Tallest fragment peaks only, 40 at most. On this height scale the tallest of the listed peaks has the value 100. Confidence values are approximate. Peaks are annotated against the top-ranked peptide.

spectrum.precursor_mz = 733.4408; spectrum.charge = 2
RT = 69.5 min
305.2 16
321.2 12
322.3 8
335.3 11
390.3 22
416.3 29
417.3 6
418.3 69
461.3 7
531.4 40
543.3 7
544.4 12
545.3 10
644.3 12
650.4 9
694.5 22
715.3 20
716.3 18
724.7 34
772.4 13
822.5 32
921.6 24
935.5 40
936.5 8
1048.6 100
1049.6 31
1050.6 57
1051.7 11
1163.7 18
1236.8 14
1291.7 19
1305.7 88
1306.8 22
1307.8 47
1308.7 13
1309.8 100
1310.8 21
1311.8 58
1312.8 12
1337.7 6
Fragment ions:
- y3 +LQR, 416.3
- y4 +E, 545.3
- y5 +V, 644.3
- y6 +Q, 772.4
- y7 +Y, 935.5
- y8 +L, 1048.6
- b1 +[+304.2071]-I, 418.3
- b2 +L, 531.4
- b3 +Y, 694.5
- b4 +Q, 822.5
- b5 +V, 921.6
- b6 +E, 1050.6
- b7 +L, 1163.7
- b8 +Q, 1291.7
- a1, 390.3
- precursor-H2O(2+), 724.7
- y3+i, 417.3
- y7+i, 936.5
- y8+i, 1049.6
- b6+i, 1051.7
Candidates: {"[+304.2071]-ILYQVELQR": 0.99}
PTMs: a TMTpro tag on the N-terminus
Elemental formula: C61[13C]7H113N15[15N]2O18
Theoretical neutral mass: 1464.8625 Da
Precursor error: +3.1 ppm
Intensity explained: 54%
Cleavages seen: 8 of 8
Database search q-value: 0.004
Measured neutral mass: 1464.867 Da
Residues whose order the peaks leave open: none

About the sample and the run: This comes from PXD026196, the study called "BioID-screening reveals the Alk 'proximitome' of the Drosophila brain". In terms of species, the sample is from Drosophila melanogaster. The sample: material: larval brain; extract: streptavidin pull-down of biotinylated proteins. The protease here was trypsin. Spectra were acquired by CID fragmentation; the instrument was Orbitrap Fusion Lumos. Fragments were measured at unit resolution, so match them within 0.5 m/z.